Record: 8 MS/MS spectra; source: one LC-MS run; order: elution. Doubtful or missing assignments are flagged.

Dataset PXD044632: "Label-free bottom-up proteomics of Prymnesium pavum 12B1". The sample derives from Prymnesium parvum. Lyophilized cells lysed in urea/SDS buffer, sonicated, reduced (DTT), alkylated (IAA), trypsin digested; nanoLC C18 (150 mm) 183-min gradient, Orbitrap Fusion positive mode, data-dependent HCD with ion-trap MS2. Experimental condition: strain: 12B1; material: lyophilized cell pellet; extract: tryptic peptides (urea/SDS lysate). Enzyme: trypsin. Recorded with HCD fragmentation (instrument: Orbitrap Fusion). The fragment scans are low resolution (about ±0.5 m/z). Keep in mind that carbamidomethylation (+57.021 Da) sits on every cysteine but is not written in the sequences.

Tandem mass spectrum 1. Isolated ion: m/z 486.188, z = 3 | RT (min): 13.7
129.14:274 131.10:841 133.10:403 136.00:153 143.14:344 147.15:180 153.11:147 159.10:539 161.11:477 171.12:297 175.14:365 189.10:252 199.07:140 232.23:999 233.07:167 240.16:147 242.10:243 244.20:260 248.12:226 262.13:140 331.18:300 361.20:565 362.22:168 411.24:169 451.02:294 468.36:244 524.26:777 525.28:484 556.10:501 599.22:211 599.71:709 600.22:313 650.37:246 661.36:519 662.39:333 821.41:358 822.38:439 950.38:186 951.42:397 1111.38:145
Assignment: ASTSCECHYEGR
Chance of being right: 0.99
Mods: only the fixed ones | Calculated monoisotopic mass: 1455.5507 Da
Peak identities: {"232.23": "y2", "131.10": "a2", "524.26": "y4", "599.71": "y9++", "361.20": "y3", "159.10": "b2", "661.36": "y5", "556.10": "y8++", "175.14": "y1", "821.41": "y6", "331.18": "y5++", "242.10": "b3-H2O", "950.38": "y7", "411.24": "y6++", "362.22": "y3 isotope", "136.00": "Imm-Y"}

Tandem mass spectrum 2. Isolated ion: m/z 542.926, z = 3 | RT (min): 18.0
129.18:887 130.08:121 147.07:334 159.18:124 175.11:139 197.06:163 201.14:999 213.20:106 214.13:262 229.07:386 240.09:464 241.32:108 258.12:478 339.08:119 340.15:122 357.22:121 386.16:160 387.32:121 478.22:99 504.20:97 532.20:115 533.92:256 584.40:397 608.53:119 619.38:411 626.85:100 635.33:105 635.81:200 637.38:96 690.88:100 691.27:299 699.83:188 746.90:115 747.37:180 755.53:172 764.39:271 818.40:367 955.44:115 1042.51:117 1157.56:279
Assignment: VEQLDSHAQSQQEK
Chance of being right: 0.99
Mods: none | Calculated monoisotopic mass: 1625.7645 Da
Peak identities: {"201.14": "a2", "129.18": "y1-H2O", "258.12": "y2-H2O", "619.38": "y5", "229.07": "b2", "818.40": "y7", "147.07": "y1", "1157.56": "y10", "764.39": "y13++", "635.81": "y11++", "699.83": "y12++", "747.37": "y6", "755.53": "y13-H2O++", "386.16": "y3-H2O", "340.15": "b3-NH3", "357.22": "b3", "339.08": "b3-H2O", "1042.51": "y9", "955.44": "y8", "532.20": "y4", "626.85": "y11-H2O++", "690.88": "y12-H2O++", "478.22": "y8++"}

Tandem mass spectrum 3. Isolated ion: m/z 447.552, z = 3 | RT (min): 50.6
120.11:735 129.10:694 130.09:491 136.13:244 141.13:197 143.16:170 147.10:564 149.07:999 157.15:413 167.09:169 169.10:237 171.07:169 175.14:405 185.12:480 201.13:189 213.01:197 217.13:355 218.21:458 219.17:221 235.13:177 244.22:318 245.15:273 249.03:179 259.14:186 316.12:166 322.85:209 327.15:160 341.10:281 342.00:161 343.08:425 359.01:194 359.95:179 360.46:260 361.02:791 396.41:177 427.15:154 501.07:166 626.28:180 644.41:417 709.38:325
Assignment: APFDEHPSLEAK
Chance of being right: 0.90
Mods: none | Calculated monoisotopic mass: 1339.6408 Da
Peak identities: {"120.11": "Imm-F", "129.10": "y1-H2O", "147.10": "y1", "218.21": "y2", "644.41": "y6", "169.10": "b2", "322.85": "y6++", "141.13": "a2", "201.13": "y2-NH3", "316.12": "b3"}

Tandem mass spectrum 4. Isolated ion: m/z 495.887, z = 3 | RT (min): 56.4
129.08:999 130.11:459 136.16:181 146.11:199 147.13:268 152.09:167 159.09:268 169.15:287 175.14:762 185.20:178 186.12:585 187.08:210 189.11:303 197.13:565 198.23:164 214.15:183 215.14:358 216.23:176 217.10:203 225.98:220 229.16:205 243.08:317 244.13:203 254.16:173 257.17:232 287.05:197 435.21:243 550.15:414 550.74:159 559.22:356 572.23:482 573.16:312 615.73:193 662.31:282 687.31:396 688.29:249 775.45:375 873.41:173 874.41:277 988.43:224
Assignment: AGQIENWDHMER
Chance of being right: 0.99
Mods: none | Calculated monoisotopic mass: 1484.6467 Da
Peak identities: {"129.08": "b2", "175.14": "y1", "572.23": "y4", "687.31": "y5", "559.22": "y8++", "159.09": "Imm-W", "435.21": "y3", "257.17": "b3", "229.16": "a3", "287.05": "y2-NH3 or y4++", "615.73": "y9++", "873.41": "y6"}

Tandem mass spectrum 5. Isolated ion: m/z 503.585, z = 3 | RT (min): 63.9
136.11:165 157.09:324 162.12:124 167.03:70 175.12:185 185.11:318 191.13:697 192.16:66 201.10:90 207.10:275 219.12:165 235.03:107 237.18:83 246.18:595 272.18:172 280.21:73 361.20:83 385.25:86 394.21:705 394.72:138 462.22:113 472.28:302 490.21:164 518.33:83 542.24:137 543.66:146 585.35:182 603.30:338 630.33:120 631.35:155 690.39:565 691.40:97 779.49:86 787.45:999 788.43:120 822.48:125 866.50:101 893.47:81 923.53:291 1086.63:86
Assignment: FSSTYGSGHISLPR
Chance of being right: 0.99
Mods: none | Calculated monoisotopic mass: 1507.7419 Da
Peak identities: {"787.45": "b8", "394.21": "b8++", "157.09": "y1-H2O", "472.28": "y4", "923.53": "y9", "207.10": "a2", "175.12": "y1", "585.35": "y5", "272.18": "y2", "136.11": "Imm-Y", "543.66": "y10++", "788.43": "b8 isotope", "462.22": "y9++", "235.03": "b2", "866.50": "y8", "1086.63": "y10", "779.49": "y7", "385.25": "y3"}

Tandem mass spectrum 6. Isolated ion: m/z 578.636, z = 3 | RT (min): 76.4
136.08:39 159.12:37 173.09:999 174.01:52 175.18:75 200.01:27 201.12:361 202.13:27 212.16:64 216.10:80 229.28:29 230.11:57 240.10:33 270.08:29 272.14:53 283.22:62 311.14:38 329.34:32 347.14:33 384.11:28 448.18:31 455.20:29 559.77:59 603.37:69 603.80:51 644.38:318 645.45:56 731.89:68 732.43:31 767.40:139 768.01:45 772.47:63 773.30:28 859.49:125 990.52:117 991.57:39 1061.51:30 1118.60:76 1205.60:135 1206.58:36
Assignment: SLAGTVSGAMSKPVAMAR
Chance of being right: 0.99
Mods: none | Calculated monoisotopic mass: 1732.8964 Da
Peak identities: {"173.09": "a2", "201.12": "b2", "644.38": "y6", "767.40": "y16++", "1205.60": "y12", "859.49": "y8", "990.52": "y9", "1118.60": "y11", "175.18": "y1", "603.37": "y12++", "731.89": "y15++", "772.47": "y7", "559.77": "y11++", "645.45": "y6 isotope", "272.14": "b3", "991.57": "y9 isotope", "311.14": "b4-H2O", "1206.58": "y12 isotope", "329.34": "b4", "448.18": "y4", "1061.51": "y10", "773.30": "y7 isotope"}

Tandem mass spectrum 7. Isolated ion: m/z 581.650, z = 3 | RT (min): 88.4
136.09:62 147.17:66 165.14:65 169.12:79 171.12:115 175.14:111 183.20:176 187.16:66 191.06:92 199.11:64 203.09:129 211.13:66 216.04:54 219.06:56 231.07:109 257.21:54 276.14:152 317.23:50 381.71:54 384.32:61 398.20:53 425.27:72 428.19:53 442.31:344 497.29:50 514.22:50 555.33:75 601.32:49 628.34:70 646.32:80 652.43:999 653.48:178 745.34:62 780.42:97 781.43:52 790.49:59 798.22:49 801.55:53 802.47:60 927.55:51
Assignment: TESQTVVAFQPLPAVR
Chance of being right: 0.99
Mods: none | Calculated monoisotopic mass: 1741.9363 Da
Peak identities: {"652.43": "y6", "442.31": "y4", "653.48": "y6 isotope", "203.09": "a2", "175.14": "y1", "231.07": "b2", "780.42": "y7", "646.32": "b6", "555.33": "y5", "425.27": "y4-NH3", "628.34": "b6-H2O", "745.34": "b7", "257.21": "y2-NH3", "428.19": "b4-H2O", "781.43": "y7 isotope", "927.55": "y8"}

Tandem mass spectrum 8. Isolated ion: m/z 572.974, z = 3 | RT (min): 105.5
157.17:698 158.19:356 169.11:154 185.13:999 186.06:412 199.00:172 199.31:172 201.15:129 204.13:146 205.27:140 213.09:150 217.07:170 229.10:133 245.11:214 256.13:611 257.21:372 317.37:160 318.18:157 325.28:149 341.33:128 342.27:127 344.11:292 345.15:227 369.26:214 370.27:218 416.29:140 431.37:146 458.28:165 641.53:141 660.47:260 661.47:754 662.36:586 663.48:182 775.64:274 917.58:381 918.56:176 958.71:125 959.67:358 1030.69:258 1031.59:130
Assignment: LSFAEIAAASDPIAAAAK
Chance of being right: 0.60
Other candidates: another sequence or form 0.40
Peak identities: {"661.47": "b6", "431.37": "y5", "641.53": "y7", "201.15": "b2"}